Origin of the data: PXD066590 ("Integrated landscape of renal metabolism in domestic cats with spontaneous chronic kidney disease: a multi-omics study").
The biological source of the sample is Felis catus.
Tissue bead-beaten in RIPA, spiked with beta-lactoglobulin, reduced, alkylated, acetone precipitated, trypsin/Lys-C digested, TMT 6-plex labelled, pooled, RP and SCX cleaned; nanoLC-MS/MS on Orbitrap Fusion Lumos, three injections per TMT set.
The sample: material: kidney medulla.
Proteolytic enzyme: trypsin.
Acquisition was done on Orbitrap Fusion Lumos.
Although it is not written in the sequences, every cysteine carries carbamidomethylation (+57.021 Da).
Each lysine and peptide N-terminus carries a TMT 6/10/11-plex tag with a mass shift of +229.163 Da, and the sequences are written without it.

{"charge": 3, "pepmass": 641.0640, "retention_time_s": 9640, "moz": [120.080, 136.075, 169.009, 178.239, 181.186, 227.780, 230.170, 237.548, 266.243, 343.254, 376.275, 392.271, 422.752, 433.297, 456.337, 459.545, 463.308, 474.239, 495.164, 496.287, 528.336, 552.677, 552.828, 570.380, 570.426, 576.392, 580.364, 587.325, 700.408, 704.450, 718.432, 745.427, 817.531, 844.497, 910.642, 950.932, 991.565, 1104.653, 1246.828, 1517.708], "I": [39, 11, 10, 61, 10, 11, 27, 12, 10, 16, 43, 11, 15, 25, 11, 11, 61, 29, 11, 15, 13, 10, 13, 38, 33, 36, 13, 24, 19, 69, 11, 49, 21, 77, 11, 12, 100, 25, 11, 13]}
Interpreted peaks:
y1: 376.275
y2: 463.308
y3: 576.392
y5: 704.450
y6: 817.531
b1: 343.254
b5: 745.427
b6: 844.497
b7: 991.565
b8: 1104.653
y9-NH3^2: 580.364
Imm-F: 120.080
whole tag: 230.170
Assignment: LSSLDVFIIGAISK
How sure: 0.99
Next best: -
Formula: C84[13C]8H155N17[15N]2O24
Theoretical neutral mass: 1920.1701 Da
Precursor mass error: +0.0 ppm
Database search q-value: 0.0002
Measured neutral mass: 1920.170 Da